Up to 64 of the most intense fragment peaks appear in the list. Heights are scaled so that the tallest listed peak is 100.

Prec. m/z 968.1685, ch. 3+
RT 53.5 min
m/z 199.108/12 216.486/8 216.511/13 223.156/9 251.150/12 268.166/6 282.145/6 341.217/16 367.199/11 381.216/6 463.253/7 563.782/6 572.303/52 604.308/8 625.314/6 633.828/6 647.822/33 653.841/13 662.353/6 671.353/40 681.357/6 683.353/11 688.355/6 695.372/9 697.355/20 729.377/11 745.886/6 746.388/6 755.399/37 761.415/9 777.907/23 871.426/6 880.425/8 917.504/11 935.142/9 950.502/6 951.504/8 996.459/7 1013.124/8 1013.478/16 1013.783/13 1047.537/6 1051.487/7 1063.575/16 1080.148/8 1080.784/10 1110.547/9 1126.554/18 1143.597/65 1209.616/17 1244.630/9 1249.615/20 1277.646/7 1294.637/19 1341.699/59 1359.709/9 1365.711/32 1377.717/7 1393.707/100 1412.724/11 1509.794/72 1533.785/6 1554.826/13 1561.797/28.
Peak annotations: {"463.253": "y4", "761.415": "y7", "917.504": "y9", "1143.597": "y11", "572.303": "y11++", "1341.699": "y13", "671.353": "y13++", "1412.724": "y14", "1509.794": "y15", "755.399": "y15++", "1359.709": "y27++", "282.145": "b3", "381.216": "b4", "681.357": "b7", "1126.554": "b11", "563.782": "b11++", "1294.637": "b13", "647.822": "b13++", "1393.707": "b14", "697.355": "b14++", "745.886": "b15++", "1561.797": "b16", "1277.646": "b26++", "662.353": "y13-H2O++", "746.388": "y15-H2O++", "1209.616": "y24-NH3++", "688.355": "b14-H2O++", "1365.711": "a14", "199.108": "int. PT", "268.166": "int. PAV", "367.199": "int. PAPT"}
Proposed peptides:
1. SPPVSVNRN[+0.9840]SSPAVPAPTPEGVQAVNTTK, weak, 55%
2. SPPVSVN[+0.9840]RNSSPAVPAPTPEGVQAVNTTK, very weak, 25%

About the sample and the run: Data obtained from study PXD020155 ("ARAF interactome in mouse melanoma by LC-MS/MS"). The sample material stems from Mus musculus. Sample conditions: strain: NRAS-mutated mouse melanoma cells; material: cultured melanoma cells; medium: HAM F-12 with 10% fetal bovine serum; extract: anti-ARAF immunoprecipitation, on-bead tryptic digest. The digest was prepared with trypsin. Note that the data were acquired on Q Exactive HF-X with HCD fragmentation.